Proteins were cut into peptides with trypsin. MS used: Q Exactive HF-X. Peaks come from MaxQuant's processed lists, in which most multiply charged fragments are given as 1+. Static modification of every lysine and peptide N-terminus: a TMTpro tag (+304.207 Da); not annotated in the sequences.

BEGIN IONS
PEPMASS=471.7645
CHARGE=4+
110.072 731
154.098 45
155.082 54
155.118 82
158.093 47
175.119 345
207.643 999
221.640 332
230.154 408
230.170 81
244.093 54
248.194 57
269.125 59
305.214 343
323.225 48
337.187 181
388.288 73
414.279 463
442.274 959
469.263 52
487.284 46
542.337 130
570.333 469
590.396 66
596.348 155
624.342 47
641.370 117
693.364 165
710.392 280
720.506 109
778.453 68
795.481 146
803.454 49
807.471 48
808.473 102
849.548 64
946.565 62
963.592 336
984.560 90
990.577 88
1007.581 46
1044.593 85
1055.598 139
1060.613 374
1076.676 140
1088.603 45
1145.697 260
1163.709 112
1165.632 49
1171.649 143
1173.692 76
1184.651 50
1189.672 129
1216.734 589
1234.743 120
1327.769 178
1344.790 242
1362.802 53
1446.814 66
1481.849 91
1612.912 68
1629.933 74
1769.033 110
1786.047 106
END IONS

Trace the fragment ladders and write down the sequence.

The precursor ion (m/z 471.7645, charge 4+) has a neutral mass of 1883.029 Da.

Stepping through the y ions from the C-terminus, beginning from water plus a proton (19.018):
y1 175.119: +156.101 = R
y3 720.506: +545.387 = a gap consistent with K(+304.21) + L/I
y4 849.548: +129.042 = E
y5 963.592: +114.044 = N
y6 1076.676: +113.084 = L/I
How far from the last y ion to MH+? 807.36 = residues not identified by this step

Start at 1.007 (a proton) and follow the b series from the N-terminus:
b1 442.274: +441.267 = H with the terminal +304.21
b2 570.333: +128.059 = Q
b3 641.370: +71.037 = A

Between the cleavages of b 641.370 and y 1076.676, by the precursor mass: 167.00 = S(+79.97)

Partial sequence: HQAS(+79.97)LNE[545.387 Da]R. Mass does not tell L from I, so L stands for either.

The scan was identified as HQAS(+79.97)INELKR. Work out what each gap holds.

LK(+304.21) weighs 545.386, for the gap of 545.387.
The whole peptide comes to 1883.028 Da, against 1883.029 measured.

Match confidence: almost certain, 99%
Explained peaks: imm(H) at 110.07, y1-NH3 at 158.09, y1 at 175.12, b1++ at 221.64, internal NE at 244.09, cleaved tag at 305.21, a1 at 414.28, b1 at 442.27, b6-H3PO4++ at 469.26, a2 at 542.34, b2 at 570.33, y2-NH3 at 590.40, b3-NH3 at 624.34, b3 at 641.37, b4-H3PO4 at 710.39, y3 at 720.51, y4 at 849.55, y5-NH3 at 946.57, y5 at 963.59, y6 at 1076.68, y7-H3PO4 at 1145.70, y8-H3PO4 at 1216.73, y9-H3PO4 at 1344.79